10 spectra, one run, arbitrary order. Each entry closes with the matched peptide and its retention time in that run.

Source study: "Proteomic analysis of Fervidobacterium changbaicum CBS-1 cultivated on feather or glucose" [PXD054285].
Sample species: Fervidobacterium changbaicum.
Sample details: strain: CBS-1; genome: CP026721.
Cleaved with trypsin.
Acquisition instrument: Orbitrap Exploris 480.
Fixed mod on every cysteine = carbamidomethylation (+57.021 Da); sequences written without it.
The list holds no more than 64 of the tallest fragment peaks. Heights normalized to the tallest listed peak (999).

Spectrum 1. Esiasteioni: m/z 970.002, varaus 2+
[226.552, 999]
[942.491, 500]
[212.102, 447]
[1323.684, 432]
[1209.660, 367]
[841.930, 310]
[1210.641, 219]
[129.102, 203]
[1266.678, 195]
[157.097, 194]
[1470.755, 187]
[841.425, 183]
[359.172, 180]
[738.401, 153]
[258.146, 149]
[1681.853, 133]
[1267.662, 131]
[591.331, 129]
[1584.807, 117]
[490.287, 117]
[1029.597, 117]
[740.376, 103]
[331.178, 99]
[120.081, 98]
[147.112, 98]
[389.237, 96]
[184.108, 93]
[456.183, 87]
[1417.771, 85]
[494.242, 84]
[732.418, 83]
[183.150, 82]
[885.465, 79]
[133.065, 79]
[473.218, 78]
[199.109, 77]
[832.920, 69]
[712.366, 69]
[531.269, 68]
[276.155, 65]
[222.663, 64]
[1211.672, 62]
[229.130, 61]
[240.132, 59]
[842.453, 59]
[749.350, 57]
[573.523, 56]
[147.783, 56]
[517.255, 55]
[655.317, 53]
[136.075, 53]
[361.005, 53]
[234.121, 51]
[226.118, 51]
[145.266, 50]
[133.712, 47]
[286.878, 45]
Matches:
#1 GVTPNFGGPGIGFFTTLEK (0.99)
Peak identities:
ion	m/z
immonium F	120.081
a2+	129.102
y1+	147.112
b2+	157.097
int PN-CO	184.108
int TP	199.109
int PN	212.102
b3-H2O+	240.132
b3+	258.146
y2+	276.155
int PNF	359.172
y3+	389.237
y4+	490.287
y5+	591.331
b7-H2O+	655.317
y6+	738.401
y16-NH3++	832.920
y16++	841.425
y16++ isotope	841.930
y7+	885.465
y8+	942.491
y11+	1209.660
y12+	1266.678
y13+	1323.684
y14+	1470.755
y15+	1584.807
y16+	1681.853
Recorded at 98.3 min

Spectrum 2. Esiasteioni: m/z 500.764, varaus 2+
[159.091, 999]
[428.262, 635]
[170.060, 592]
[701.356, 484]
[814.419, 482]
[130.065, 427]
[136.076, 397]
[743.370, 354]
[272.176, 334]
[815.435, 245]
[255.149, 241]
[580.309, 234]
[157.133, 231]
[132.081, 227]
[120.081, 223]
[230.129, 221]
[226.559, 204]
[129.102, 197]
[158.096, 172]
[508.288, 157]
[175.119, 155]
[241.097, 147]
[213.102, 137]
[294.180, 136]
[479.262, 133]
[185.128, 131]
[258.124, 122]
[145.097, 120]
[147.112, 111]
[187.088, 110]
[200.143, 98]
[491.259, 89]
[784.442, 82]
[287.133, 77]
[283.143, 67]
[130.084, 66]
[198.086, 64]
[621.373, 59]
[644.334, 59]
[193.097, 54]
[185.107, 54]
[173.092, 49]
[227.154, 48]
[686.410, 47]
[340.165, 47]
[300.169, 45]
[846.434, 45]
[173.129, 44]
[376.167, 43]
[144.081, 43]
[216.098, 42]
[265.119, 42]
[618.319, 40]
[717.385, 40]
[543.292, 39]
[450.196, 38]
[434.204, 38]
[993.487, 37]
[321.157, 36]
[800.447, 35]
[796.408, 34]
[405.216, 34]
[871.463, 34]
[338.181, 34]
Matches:
#1 WLGTDPVGR (0.99)
Peak identities:
ion	m/z
immonium W	159.091
y1+	175.119
a2+	272.176
b2+	300.169
y4+	428.262
y5+	543.292
y6+	644.334
y7+	701.356
Recorded at 51.5 min

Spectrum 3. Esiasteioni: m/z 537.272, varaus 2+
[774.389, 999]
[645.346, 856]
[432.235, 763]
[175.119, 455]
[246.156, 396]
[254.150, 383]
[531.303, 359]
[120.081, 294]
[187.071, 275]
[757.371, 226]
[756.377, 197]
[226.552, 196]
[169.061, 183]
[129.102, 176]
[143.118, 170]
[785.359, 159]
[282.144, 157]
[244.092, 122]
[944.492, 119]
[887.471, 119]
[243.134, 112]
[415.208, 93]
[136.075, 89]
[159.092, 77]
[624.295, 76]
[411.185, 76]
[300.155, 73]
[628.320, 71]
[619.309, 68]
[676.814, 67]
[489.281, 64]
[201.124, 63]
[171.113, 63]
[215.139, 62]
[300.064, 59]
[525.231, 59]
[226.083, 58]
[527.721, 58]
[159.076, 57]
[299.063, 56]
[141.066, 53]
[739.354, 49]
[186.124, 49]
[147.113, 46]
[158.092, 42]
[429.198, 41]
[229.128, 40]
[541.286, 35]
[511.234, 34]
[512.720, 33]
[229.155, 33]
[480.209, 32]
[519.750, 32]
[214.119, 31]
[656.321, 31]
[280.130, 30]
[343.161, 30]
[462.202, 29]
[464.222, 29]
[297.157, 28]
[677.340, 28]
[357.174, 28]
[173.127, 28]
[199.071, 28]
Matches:
#1 EGIENVWAR (0.99)
Peak identities:
ion	m/z
int GI-CO	143.118
y1-NH3+	158.092
a2+	159.076
immonium W	159.092
b2-H2O+	169.061
int GI	171.113
y1+	175.119
int NV-CO	186.124
b2+	187.071
int NV	214.119
int IE-CO	215.139
int EN-H2O	226.083
y2-NH3+	229.128
int IE	243.134
int EN	244.092
y2+	246.156
b3-H2O+	282.144
b3+	300.155
int ENV	343.161
int IEN	357.174
b4-H2O+	411.185
y3-NH3+	415.208
b4+	429.198
y3+	432.235
b5-H2O+	525.231
y4+	531.303
b6-H2O+	624.295
y5-NH3+	628.320
y5+	645.346
y6-H2O+	756.377
y6+	774.389
y7+	887.471
y8+	944.492
Recorded at 58.1 min

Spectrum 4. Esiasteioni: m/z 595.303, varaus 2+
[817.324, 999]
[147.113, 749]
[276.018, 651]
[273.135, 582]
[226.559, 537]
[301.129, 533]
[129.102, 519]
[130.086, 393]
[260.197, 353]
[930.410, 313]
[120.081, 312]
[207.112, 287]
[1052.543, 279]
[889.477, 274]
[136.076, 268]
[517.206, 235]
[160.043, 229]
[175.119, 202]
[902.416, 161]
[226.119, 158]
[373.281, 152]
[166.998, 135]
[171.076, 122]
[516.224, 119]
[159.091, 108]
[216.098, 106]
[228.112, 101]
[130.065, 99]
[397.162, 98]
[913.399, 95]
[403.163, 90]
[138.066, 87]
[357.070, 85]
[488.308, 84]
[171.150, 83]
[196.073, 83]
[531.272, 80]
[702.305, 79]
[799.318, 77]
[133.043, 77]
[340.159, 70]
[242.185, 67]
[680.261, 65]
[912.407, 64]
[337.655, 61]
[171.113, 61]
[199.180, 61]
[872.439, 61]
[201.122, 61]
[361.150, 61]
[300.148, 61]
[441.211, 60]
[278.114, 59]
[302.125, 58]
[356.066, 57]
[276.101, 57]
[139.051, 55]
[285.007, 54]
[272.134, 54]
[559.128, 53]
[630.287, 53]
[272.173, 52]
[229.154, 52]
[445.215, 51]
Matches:
#1 HYNTWDIIK (0.99)
Peak identities:
ion	m/z
y1-H2O+	129.102
y1-NH3+	130.086
immonium Y	136.076
y1+	147.113
immonium W	159.091
int NT	216.098
y2-H2O+	242.185
y2+	260.197
a2+	273.135
int YN	278.114
b2+	301.129
y3+	373.281
b3-H2O+	397.162
int TWD	403.163
y4+	488.308
b4+	516.224
int NTWD	517.206
b5+	702.305
b6-H2O+	799.318
b6+	817.324
y7+	889.477
a7+	902.416
b7-H2O+	912.407
b7+	930.410
y8+	1052.543
Recorded at 52.8 min

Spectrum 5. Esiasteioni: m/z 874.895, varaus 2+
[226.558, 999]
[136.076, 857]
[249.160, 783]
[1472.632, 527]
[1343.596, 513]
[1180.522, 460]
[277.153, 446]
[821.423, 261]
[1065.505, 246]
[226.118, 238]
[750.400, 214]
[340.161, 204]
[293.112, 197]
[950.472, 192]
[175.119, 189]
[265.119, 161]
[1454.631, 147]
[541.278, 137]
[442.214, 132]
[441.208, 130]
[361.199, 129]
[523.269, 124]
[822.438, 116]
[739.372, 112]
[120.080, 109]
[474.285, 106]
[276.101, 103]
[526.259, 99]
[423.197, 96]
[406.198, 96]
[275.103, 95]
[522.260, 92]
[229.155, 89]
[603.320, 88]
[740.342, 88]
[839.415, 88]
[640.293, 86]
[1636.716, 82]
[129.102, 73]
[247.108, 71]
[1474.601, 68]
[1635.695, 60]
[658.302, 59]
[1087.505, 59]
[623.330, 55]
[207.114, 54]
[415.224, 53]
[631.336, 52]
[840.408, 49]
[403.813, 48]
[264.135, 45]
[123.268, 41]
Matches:
#1 IYEYDDEAFEIWR (0.99)
Peak identities:
ion	m/z
immonium F	120.080
immonium Y	136.076
y1+	175.119
a2+	249.160
int YE-CO	265.119
int YE-H2O	275.103
b2+	277.153
int YE	293.112
y2+	361.199
b3+	406.198
y3+	474.285
y4+	603.320
y5+	750.400
y6+	821.423
y7+	950.472
y8+	1065.505
y9+	1180.522
y10+	1343.596
y11-H2O+	1454.631
y11+	1472.632
y12+	1635.695
Recorded at 91.8 min

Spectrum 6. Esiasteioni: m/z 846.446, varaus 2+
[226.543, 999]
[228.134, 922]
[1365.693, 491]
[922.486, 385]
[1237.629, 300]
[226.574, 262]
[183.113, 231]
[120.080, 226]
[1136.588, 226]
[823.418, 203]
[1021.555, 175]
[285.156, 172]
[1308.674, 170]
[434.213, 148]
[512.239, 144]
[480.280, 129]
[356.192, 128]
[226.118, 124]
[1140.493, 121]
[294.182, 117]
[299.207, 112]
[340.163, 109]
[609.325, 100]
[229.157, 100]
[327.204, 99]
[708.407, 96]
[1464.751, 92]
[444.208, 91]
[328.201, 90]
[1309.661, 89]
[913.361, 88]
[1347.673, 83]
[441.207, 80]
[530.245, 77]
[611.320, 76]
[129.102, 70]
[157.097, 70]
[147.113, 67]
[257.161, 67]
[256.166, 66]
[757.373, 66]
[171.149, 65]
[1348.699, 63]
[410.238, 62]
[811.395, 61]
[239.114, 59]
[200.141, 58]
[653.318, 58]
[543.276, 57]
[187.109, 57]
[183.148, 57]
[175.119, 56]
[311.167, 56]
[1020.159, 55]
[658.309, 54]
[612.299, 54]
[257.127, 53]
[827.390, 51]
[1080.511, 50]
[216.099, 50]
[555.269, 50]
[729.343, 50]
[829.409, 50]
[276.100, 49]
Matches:
#1 GAVVGATDVVDVESVFK (0.99)
Peak identities:
ion	m/z
immonium F	120.080
y1-H2O+	129.102
y1+	147.113
int VG	157.097
int SV	187.109
a3+	200.141
b3+	228.134
int VVG	256.166
y2+	294.182
a4+	299.207
b4+	327.204
y4+	480.280
y5+	609.325
b8-H2O+	653.318
y7+	823.418
y8+	922.486
y9+	1021.555
y10+	1136.588
y11+	1237.629
y12+	1308.674
y13-H2O+	1347.673
y13+	1365.693
y14+	1464.751
Recorded at 87.3 min

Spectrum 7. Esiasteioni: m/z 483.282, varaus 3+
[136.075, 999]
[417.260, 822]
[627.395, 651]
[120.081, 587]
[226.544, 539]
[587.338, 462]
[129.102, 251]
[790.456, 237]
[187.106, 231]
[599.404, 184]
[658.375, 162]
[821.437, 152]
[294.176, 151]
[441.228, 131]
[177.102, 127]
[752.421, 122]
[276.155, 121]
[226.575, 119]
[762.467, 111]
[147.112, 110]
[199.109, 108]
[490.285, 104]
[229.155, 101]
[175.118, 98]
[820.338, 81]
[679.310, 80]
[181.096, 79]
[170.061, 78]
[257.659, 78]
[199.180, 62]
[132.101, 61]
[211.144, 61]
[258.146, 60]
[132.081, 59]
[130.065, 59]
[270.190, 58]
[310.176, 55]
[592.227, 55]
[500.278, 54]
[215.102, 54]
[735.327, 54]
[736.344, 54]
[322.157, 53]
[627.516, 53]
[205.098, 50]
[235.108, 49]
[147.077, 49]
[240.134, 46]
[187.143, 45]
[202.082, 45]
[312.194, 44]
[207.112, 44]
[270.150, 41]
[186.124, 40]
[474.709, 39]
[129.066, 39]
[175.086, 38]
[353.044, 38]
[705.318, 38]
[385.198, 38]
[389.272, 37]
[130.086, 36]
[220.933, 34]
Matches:
#1 RIFPLYAPTIEK (0.99)
Peak identities:
ion	m/z
immonium F	120.081
y1-H2O+	129.102
y1-NH3+	130.086
immonium Y	136.075
y1+	147.112
int PT-H2O	181.096
int PT	199.109
int YA-CO	207.112
int PL	211.144
int YA	235.108
b4++	257.659
y2-H2O+	258.146
b2+	270.190
y2+	276.155
y5++	294.176
b3+	417.260
y4+	490.285
y5+	587.338
a5+	599.404
b5+	627.395
y6+	658.375
a6+	762.467
b6+	790.456
y7+	821.437
Recorded at 66.7 min

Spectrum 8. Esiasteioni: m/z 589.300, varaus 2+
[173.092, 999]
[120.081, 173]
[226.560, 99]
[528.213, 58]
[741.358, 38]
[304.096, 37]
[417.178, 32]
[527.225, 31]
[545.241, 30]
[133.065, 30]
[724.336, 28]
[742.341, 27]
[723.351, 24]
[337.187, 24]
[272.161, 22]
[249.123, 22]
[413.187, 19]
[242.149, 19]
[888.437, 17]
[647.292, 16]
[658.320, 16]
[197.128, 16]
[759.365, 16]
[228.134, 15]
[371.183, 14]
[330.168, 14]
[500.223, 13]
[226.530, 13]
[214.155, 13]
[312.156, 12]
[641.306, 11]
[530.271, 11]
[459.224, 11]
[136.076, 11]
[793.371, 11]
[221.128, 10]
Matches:
#1 QLGMDITFVPG (0.99)
Peak identities:
ion	m/z
immonium F	120.081
y2+	173.092
int VP	197.128
a2+	214.155
int TF-CO	221.128
b2+	242.149
int TF	249.123
y3+	272.161
int GMD	304.096
int DIT-H2O	312.156
int DIT	330.168
b4-NH3+	413.187
int LGMD	417.178
b5-H2O+	527.225
b5-NH3+	528.213
b5+	545.241
b6-NH3+	641.306
b6+	658.320
b7-H2O+	741.358
b7-NH3+	742.341
b7+	759.365
b8-H2O+	888.437
Recorded at 97.8 min

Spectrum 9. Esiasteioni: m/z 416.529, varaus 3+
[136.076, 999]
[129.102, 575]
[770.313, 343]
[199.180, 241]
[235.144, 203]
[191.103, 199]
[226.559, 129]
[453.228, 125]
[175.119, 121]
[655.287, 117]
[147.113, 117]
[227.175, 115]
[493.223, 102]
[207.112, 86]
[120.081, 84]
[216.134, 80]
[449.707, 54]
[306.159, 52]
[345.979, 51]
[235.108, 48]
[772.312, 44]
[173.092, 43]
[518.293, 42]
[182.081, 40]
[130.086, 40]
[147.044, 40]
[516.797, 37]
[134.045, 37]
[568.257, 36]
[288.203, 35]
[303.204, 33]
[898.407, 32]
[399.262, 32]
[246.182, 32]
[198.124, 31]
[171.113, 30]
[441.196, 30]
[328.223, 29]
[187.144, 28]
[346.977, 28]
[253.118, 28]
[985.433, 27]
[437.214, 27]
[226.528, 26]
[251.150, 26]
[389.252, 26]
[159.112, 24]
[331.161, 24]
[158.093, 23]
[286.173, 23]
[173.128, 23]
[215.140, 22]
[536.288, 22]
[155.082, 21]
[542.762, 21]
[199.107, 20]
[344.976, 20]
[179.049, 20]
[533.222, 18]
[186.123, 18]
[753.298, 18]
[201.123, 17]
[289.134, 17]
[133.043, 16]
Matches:
#1 YVSKDSDFMR (0.99)
Peak identities:
ion	m/z
immonium F	120.081
immonium Y	136.076
y1-NH3+	158.093
y1+	175.119
int SK-H2O	198.124
int SK	216.134
a2+	235.144
y2-NH3+	289.134
y2+	306.159
int SKD	331.161
y7-NH3++	441.196
y7++	449.707
y3+	453.228
y8++	493.223
y9++	542.762
y4+	568.257
y5+	655.287
y6+	770.313
y7+	898.407
y8+	985.433
Recorded at 27.2 min

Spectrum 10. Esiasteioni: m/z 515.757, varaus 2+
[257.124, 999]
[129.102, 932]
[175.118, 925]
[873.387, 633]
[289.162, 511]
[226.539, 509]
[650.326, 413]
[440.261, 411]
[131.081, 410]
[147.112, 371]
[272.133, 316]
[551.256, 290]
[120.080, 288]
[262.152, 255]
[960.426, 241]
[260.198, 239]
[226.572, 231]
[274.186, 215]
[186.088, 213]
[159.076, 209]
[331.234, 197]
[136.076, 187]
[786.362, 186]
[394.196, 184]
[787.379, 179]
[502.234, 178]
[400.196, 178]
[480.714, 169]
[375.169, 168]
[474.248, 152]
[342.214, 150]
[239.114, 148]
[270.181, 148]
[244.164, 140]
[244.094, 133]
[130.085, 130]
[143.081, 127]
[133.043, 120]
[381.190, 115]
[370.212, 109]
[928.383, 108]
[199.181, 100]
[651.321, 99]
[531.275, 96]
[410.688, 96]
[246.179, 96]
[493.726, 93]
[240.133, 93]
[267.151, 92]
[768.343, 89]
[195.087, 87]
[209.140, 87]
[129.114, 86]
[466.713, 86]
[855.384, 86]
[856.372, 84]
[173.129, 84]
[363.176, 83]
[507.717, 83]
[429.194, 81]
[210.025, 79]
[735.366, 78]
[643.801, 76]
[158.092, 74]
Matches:
#1 AATHVFDNR (0.99)
Peak identities:
ion	m/z
immonium F	120.080
immonium R	129.114
b2+	143.081
y1-NH3+	158.092
y1+	175.118
y2-NH3+	272.133
y2+	289.162
b4-H2O+	363.176
b4+	381.190
y6++	394.196
y4+	551.256
y5+	650.326
y6+	787.379
Recorded at 17.9 min